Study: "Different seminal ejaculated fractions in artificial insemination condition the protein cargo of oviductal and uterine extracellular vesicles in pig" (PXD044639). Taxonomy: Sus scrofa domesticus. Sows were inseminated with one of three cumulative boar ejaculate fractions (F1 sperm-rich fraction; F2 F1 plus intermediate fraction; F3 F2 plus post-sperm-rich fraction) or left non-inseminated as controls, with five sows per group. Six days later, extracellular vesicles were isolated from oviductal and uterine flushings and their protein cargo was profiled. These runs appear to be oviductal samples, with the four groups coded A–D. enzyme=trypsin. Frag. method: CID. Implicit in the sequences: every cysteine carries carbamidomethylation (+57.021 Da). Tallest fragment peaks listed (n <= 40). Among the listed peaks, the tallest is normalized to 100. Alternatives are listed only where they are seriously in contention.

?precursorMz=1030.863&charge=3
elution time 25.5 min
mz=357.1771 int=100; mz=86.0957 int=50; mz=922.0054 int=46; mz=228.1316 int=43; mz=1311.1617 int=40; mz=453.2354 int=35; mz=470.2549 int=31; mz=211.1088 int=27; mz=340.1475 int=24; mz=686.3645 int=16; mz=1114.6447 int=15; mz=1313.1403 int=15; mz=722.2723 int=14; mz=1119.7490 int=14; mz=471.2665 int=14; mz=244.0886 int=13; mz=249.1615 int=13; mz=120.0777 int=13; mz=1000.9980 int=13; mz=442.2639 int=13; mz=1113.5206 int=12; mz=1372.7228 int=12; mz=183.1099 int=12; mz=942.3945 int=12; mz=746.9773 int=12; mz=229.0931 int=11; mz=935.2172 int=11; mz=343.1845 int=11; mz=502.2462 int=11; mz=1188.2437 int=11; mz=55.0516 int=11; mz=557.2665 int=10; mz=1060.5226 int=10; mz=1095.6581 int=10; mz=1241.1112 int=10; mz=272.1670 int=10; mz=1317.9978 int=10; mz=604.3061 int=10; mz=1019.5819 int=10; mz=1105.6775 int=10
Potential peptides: {"LNELPYLQIASFAYNQITDTEGISHPR": "toss-up, 60%"}
Neutral mass: 3089.567 Da
Peaks accounted for: 86.0957 = immonium L/I, 120.0777 = immonium F, 211.1088 = b2-NH3, 228.1316 = b2, 272.1670 = y2, 340.1475 = b3-NH3, 357.1771 = b3, 442.2639 = a4, 453.2354 = b4-NH3, 470.2549 = b4, 604.3061 = y11-H2O^2+, 1060.5226 = y19^2+, 1311.1617 = y23^2+, 1372.7228 = b12-NH3